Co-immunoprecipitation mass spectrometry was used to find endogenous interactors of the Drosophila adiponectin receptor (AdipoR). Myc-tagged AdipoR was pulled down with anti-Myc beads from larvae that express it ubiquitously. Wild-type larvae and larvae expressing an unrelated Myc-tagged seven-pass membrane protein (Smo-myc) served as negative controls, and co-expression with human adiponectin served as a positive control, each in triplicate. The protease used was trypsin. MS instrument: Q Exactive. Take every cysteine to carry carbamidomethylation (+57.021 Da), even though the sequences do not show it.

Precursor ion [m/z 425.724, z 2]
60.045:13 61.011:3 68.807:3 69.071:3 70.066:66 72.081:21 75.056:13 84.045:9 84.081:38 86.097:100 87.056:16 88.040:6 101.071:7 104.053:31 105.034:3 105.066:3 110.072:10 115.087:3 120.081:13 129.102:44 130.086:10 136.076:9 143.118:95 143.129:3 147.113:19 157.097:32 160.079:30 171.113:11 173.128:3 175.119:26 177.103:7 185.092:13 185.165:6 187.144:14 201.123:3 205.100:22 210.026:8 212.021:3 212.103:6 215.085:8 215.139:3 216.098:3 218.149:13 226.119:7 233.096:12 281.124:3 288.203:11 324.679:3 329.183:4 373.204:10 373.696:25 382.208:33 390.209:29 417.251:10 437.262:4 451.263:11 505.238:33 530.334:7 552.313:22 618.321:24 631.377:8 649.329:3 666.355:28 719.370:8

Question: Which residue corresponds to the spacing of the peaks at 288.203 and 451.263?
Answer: The spacing comes out at 163.060. That corresponds to tyrosine (Y), residue mass 163.063.

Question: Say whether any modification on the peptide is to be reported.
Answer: None.

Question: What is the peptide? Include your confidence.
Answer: SPNTYIR - 99%

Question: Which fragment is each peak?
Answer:
y1 +R 175.119
y2 +I 288.203
y3 +Y 451.263
y4 +T 552.313
y5 +N 666.355
y6++ +P 382.208
b2 +SP 185.092
y5-NH3 649.329
y5-H2O++ 324.679
y6-H2O++ 373.204
y6-NH3++ 373.696
b3-H2O 281.124
a1 60.045
a2 157.097
imm. P 70.066
imm. L/I 86.097
imm. N 87.056
imm. Y 136.076

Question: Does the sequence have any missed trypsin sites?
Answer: Zero missed sites.

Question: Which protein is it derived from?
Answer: AP-1 complex subunit gamma (AP-1gamma, Q7KVR8), residues 189 to 195.

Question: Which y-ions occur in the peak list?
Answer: y1, y2, y3, y4, y5 and y6.

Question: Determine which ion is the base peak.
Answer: Ion imm. L/I is the peak at m/z 86.097: the immonium ion of leucine or isoleucine.